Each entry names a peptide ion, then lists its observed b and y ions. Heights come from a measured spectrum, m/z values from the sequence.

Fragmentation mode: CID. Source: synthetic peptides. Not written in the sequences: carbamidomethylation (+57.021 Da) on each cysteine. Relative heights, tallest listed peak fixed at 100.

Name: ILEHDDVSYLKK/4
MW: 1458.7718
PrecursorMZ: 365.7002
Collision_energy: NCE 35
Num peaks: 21
130.10 1 y3+++
147.11 2 y1
227.18 6 b2
247.14 1 b4++
275.21 2 y2
276.18 2 y4++
304.66 1 b5++
319.70 4 y5++
356.22 9 b3
369.23 3 y6++
388.29 3 y3
411.70 26 b7++
426.74 3 y7++
438.56 3 b11+++
449.57 100 y11+++
455.22 9 b8++
484.26 5 y8++
551.36 3 y4
552.79 6 y9++
617.31 2 y10++
638.39 2 y5

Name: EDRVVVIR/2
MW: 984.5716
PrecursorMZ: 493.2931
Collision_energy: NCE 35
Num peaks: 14
175.12 23 y1
288.20 10 y2
349.70 1 b6++
371.26 100 y6++
387.27 13 y3
401.18 9 b3
406.24 2 b7++
428.77 100 y7++
486.34 18 y4
500.25 1 b4
585.41 18 y5
599.31 5 b5
698.38 21 b6
811.47 24 b7

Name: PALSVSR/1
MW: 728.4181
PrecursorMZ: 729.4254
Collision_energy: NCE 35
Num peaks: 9
262.15 19 y2
282.18 90 b3
361.22 19 y3
369.21 100 b4
448.25 33 y4
468.28 72 b5
555.31 48 b6
561.34 28 y5
632.37 26 y6